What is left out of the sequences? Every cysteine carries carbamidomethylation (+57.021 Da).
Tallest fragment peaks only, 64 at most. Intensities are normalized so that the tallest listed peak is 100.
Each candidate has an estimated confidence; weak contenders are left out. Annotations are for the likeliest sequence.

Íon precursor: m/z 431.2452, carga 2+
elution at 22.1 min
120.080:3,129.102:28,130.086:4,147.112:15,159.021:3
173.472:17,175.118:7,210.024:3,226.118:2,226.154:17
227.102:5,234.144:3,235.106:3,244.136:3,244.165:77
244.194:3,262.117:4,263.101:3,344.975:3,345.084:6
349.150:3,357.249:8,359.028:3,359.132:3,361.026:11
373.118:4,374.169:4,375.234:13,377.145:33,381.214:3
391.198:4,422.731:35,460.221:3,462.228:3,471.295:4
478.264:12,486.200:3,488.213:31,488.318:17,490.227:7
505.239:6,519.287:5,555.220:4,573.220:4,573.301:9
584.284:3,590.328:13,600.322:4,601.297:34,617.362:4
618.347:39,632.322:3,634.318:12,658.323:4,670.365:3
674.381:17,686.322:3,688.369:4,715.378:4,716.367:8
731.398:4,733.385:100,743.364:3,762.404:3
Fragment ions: 147.112 (y1); 244.165 (y2); 357.249 (y3); 471.295 (y4); 733.385 (y6); 391.198 (b3); 505.239 (b4); 715.378 (b6); 129.102 (y1-H2O); 130.086 (y1-NH3); 226.154 (y2-H2O); 226.118 (b2-H2O); 227.102 (b2-NH3); 374.169 (b3-NH3); 488.213 (b4-NH3); 601.297 (b5-NH3); 422.731 (prec-NH3^2); 235.106 (int DF-CO); 262.117 (int FN); 263.101 (int DF); 377.145 (int DFN); 490.227 (int DFNL); 120.080 (immonium F)
Leading candidate: KDFNLPK (confidence 0.99)
Error: +0.3 ppm; Cleavages seen: 5 of 6; Measured neutral mass: 860.476 Da; Residues whose order the peaks leave open: D2-F3

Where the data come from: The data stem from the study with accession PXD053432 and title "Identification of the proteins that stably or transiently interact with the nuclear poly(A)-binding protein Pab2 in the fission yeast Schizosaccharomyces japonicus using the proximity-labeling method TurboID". Species: Schizosaccharomyces japonicus. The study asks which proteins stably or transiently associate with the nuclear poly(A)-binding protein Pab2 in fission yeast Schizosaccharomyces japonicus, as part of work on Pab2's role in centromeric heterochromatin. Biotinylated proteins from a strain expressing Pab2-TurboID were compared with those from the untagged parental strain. Recorded for this sample: material: vegetative cells; genotype: Pab2-TurboID fusion; treatment: bait: Pab2-TurboID proximity labeling; extract: streptavidin enrichment of biotinylated proteins. The protein sample was treated with trypsin for digestion. The measurements used Orbitrap Fusion as the mass spectrometer and HCD for fragmentation.